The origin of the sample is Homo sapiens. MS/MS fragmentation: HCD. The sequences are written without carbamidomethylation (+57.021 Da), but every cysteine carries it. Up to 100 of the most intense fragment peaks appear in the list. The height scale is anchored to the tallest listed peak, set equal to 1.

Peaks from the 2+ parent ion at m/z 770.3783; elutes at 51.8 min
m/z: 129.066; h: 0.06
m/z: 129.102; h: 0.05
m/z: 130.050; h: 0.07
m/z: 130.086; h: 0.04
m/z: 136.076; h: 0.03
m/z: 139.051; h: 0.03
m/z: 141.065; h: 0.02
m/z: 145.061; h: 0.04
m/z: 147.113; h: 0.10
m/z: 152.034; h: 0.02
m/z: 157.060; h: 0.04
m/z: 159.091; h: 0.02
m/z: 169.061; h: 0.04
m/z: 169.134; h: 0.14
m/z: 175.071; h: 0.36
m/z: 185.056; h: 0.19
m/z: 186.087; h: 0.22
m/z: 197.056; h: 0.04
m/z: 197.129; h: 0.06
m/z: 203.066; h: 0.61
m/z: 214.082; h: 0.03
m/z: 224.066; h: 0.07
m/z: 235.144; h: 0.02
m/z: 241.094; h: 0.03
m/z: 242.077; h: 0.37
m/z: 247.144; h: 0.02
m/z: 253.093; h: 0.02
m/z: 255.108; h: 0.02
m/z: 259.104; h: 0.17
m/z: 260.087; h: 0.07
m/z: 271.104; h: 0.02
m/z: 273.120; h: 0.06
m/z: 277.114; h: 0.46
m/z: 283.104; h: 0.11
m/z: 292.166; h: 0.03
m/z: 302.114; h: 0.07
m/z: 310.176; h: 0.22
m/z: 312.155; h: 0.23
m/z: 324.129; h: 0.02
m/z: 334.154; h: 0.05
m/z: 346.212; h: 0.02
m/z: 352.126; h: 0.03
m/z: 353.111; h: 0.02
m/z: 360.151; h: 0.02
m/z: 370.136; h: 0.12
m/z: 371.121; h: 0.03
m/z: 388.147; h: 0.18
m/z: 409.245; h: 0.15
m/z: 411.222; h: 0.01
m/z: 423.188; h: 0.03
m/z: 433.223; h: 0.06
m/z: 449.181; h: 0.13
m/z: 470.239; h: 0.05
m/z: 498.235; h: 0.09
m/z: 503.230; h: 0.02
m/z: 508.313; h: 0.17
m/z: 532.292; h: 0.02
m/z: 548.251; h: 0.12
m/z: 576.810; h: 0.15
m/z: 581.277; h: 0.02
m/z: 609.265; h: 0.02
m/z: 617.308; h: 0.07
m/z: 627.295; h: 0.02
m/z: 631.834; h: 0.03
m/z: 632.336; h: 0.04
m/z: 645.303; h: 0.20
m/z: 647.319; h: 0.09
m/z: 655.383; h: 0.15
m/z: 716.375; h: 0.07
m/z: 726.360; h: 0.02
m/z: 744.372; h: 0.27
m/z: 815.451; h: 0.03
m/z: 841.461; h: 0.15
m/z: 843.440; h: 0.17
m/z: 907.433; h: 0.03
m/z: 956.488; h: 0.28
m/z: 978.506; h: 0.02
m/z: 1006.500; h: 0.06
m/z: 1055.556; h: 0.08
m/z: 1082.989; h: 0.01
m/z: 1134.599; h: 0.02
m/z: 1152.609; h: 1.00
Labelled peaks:
147.113 → y1 +K
310.176 → y2 +Y
409.245 → y3 +V
508.313 → y4 +V
655.383 → y5 +F
841.461 → y6 +W
956.488 → y7 +D
1055.556 → y8 +V
1152.609 → y9 +P
576.810 → y9^2
203.066 → b2 +DS
260.087 → b3 +G
388.147 → b4 +Q
129.102 → y1-H2O
130.086 → y1-NH3
292.166 → y2-H2O
470.239 → y7-NH3^2
1134.599 → y9-H2O
631.834 → y10-H2O^2
185.056 → b2-H2O
242.077 → b3-H2O
370.136 → b4-H2O
371.121 → b4-NH3
175.071 → a2
360.151 → a4
145.061 → internal-SG
169.134 → internal-PV-CO
186.087 → internal-GQ
197.129 → internal-PV
247.144 → internal-FV
255.108 → internal-SGQ-H2O
273.120 → internal-SGQ
302.114 → internal-DW
312.155 → internal-PVD
334.154 → internal-WF
346.212 → internal-FVV
433.223 → internal-WFV
449.181 → internal-DWF
498.235 → internal-PVDW
532.292 → internal-WFVV
548.251 → internal-VDWF
645.303 → internal-PVDWF
744.372 → internal-PVDWFV
136.076 → Y immonium
159.091 → W immonium
632.336 → y10-H2O^2 isotope
Top hit: DSGQPVDWFVVYK
Confidence in the match: 0.99
Also possible: none
Modifications: none
Precursor error: +1.0 ppm
Cleavages seen: 11 of 12
From protein: Deoxyribonuclease-2-alpha (DNASE2, O00115)
Location: 22-34
Organism: Homo sapiens
Neutral mass: 1538.742 Da
Order not shown by the fragments: D1-S2